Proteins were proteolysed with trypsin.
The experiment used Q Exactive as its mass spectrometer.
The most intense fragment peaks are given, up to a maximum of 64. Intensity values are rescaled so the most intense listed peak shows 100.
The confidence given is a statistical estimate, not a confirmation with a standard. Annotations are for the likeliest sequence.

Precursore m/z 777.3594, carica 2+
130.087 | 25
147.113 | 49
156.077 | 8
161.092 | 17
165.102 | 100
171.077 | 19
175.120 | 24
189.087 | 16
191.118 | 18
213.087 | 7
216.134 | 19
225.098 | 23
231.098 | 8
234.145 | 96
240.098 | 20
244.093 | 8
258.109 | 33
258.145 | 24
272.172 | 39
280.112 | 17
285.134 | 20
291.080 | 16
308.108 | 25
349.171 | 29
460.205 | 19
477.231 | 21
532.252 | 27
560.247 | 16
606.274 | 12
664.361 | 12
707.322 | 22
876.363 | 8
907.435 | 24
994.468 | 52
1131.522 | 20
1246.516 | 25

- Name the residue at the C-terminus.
  Lysine (K)

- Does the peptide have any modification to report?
  No, none to report.

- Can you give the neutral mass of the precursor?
  1552.704 Da, the result of (m/z minus 1.00728) times 2.

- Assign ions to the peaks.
  147.113 (y1), 234.145 (y2), 349.171 (y3), 477.231 (y4), 606.274 (y5), 707.322 (y6), 907.435 (y8), 994.468 (y9), 1131.522 (y10), 189.087 (b2), 560.247 (b5), 130.087 (y1-NH3), 216.134 (y2-H2O), 460.205 (y4-NH3), 171.077 (b2-H2O), 258.109 (b3-H2O), 161.092 (a2), 532.252 (a5), 213.087 (internal TE-H2O), 225.098 (internal HS), 231.098 (internal TE), 244.093 (internal QD), 285.134 (internal FH)

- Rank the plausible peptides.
  TSSFHSSLTEQDSK
Match confidence: 99%

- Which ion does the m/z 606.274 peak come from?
  m/z 606.274: y5, the last 5 residues (EQDSK), charge 1+.

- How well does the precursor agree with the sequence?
  The calculated m/z is 777.3575, so the error is +2.4 ppm.

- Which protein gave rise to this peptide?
  Ig-like domain-containing protein (A0A3Q2LJM7), residues 86 to 99; number of other genes with the same peptide: 3.